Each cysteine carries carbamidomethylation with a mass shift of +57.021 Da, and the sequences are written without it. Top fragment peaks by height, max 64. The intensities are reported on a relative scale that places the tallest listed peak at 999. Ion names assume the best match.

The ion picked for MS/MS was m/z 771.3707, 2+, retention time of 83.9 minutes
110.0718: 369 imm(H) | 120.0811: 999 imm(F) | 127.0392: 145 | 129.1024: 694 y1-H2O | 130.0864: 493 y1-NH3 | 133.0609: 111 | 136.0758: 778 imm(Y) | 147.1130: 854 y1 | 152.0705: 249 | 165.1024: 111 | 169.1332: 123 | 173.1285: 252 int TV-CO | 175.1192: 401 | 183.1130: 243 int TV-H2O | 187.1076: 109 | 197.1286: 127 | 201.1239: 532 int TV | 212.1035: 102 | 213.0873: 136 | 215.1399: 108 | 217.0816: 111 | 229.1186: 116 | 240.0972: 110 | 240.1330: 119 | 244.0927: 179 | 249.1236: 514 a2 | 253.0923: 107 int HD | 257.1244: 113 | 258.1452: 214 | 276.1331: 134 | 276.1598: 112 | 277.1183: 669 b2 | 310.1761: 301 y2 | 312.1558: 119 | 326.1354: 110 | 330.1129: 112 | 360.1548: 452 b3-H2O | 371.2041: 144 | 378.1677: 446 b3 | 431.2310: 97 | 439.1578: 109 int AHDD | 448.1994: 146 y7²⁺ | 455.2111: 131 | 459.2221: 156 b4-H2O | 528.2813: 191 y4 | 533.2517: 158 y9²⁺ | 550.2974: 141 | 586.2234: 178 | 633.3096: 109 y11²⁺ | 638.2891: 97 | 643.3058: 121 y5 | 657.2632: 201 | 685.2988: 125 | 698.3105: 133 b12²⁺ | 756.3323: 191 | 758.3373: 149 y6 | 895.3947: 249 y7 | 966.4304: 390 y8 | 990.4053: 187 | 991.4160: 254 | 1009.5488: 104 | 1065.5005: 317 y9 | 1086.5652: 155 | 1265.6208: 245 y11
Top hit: FETVVAHDDFAYK
Posterior probability: 99%
PTMs: none
Chemical formula: C72H100N16O22
Calculated monoisotopic mass: 1540.7198 Da
Precursor mass error: +4.6 ppm
Cleavages seen: 10 of 12
Source protein: Ground-like domain-containing protein (grd-10, O44471)
Organism: Caenorhabditis elegans
Stretches of unproven order: F1-E2, F10-A11

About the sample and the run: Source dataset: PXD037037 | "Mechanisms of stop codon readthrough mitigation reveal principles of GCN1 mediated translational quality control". Species in the dataset: Caenorhabditis elegans and Homo sapiens. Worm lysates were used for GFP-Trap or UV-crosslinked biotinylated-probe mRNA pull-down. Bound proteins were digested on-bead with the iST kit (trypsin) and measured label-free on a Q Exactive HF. Digest: trypsin. MS instrument: Q Exactive HF | fragmentation: HCD.